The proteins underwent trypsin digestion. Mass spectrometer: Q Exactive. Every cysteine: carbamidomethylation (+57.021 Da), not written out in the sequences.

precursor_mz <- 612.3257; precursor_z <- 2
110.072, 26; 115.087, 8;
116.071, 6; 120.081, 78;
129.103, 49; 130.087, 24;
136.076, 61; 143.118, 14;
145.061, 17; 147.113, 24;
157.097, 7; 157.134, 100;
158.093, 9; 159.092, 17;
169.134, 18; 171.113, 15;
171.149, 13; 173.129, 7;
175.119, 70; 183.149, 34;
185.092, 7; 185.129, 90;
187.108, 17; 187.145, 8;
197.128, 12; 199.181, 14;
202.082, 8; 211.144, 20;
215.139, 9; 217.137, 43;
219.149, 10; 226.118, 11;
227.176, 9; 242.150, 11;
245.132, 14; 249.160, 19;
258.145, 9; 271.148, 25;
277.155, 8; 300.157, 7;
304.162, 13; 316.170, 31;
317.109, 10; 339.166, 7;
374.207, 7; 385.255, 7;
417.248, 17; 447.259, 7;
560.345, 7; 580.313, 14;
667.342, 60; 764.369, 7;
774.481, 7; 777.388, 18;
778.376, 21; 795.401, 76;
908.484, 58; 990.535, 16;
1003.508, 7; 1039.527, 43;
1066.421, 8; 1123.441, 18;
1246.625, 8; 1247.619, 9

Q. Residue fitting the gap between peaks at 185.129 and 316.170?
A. Difference 131.041, in line with methionine (M) (residue mass 131.040).

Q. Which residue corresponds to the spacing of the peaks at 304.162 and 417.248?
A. Taking the difference yields 113.086, in agreement with leucine or isoleucine (L/I), residue mass 113.084.

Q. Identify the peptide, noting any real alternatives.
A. ALMLQSYLER, almost certain

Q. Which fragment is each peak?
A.
* 136.076 = immonium Y
* 157.134 = a2
* 158.093 = y1-NH3
* 175.119 = y1
* 185.129 = b2
* 217.137 = internal-LM-CO
* 242.150 = internal-LQ
* 245.132 = internal-LM
* 249.160 = internal-YL-CO
* 277.155 = internal-YL
* 304.162 = y2
* 316.170 = b3
* 417.248 = y3
* 580.313 = y4
* 667.342 = y5
* 777.388 = y6-H2O
* 778.376 = y6-NH3
* 795.401 = y6
* 908.484 = y7
* 1039.527 = y8

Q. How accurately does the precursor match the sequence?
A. Calculation gives m/z 612.3263, hence an error of -0.9 ppm.

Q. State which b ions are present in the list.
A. b2 and b3.

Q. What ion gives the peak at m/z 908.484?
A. Peak m/z 908.484 -> y7: the last 7 residues (LQSYLER), charge 1+.

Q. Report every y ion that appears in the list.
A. y1, y2, y3, y4, y5, y6, y7 and y8.